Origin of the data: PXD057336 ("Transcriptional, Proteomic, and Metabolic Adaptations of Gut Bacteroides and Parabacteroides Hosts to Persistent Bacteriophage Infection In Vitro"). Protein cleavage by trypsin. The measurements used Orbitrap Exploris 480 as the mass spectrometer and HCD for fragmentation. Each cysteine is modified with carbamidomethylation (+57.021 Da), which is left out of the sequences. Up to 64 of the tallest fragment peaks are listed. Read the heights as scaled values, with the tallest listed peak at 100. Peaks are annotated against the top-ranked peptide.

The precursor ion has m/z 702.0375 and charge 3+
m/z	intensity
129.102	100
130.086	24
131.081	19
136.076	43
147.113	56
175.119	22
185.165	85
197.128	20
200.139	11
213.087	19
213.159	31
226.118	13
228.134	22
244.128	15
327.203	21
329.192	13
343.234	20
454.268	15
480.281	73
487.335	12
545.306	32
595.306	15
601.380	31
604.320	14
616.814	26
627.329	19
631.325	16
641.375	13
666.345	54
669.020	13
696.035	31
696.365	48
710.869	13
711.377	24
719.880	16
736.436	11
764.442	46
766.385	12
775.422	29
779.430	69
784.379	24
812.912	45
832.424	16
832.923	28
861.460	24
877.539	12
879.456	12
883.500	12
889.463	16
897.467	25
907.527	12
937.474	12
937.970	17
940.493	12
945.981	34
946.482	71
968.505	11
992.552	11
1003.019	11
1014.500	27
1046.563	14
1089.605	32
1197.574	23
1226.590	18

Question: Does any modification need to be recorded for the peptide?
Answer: Yes: cyclisation to pyroglutamate on the N-terminus.

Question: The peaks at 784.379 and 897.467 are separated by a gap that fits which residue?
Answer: Delta = 113.088; match: leucine or isoleucine (L/I) (residue mass 113.084).

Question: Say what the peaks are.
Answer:
147.113,y(1) +K
480.281,y(4) +YGL
595.306,y(5) +D
666.345,y(6) +A
779.430,y(7) +L
907.527,y(8) +K
454.268,y(8) 2+
604.320,y(11) 2+ +AND
861.460,y(16) 2+
940.493,y(18) 2+ +GT
627.329,y(18) 3+
784.379,b(8)
897.467,b(9) +I
968.505,b(10) +A
1197.574,b(12) +ND
719.880,b(14) 2+ +KL
812.912,b(16) 2+ +AD
129.102,y(1)-H2O
130.086,y(1)-NH3
879.456,b(9)-H2O
710.869,b(14)-H2O 2+
197.128,a(2)
696.035,precursor-H2O 3+
696.365,precursor-NH3 3+
244.128,int. DK
343.234,int. KTI
136.076,imm. Y

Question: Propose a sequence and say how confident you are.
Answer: (pyro)-QIGTGDKTIANDKLADYGLK (confidence 0.99)
Probable co-eluting peptide: VINLDKDSEPDIYNAIKR, charge 3, m/z 701.71; its peaks: y(1) 175.119, b(2) 213.159, b(3) 327.203, y(4) 487.335, y(5) 601.380, y(6) 764.442, y(8) 992.552, y(9) 1089.605, b(11) 1226.590